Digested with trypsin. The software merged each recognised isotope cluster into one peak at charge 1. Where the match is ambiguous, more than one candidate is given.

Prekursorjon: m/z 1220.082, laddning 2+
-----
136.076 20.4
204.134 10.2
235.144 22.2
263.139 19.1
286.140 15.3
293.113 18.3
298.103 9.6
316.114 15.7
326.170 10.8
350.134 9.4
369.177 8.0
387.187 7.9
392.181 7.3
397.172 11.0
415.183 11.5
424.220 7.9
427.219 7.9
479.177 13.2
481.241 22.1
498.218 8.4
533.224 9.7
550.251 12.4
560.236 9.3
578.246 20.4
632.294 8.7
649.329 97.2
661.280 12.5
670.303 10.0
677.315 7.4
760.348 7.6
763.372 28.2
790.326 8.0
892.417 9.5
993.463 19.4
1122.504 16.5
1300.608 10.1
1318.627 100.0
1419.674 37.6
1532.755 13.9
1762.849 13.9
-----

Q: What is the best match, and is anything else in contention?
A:
  VYEGEVTELTPVETENPAGGYGK, probability 0.99

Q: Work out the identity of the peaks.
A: y2 204.13, y4 424.22, y5 481.24, y7 649.33, y8 763.37, y9 892.42, y10 993.46, y11 1122.50, y13 1318.63, y14 1419.67, y15 1532.76, y17 1762.85, b2 263.14, b3 392.18, b5 578.25, b6 677.32, y13-H2O 1300.61, b5-H2O 560.24, b7-H2O 760.35, a2 235.14, a5 550.25, GEV internal 286.14, YE internal 293.11, EGE-H2O internal 298.10, EGE internal 316.11, PVE internal 326.17, YEG internal 350.13, GEVT internal 387.19, EGEV internal 415.18, TPVE internal 427.22, YEGE internal 479.18, PVETEN internal 670.30, Y immonium 136.08

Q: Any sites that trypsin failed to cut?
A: Zero missed sites.

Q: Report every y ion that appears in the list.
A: y2, y4, y5, y7, y8, y9, y10, y11, y13, y14, y15 and y17.

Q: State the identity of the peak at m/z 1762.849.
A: m/z 1762.849: y17, the last 17 residues (TELTPVETENPAGGYGK), charge 1+.

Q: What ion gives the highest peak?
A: You are looking at y13 at m/z 1318.627, which corresponds to the last 13 residues (PVETENPAGGYGK), charge 1+.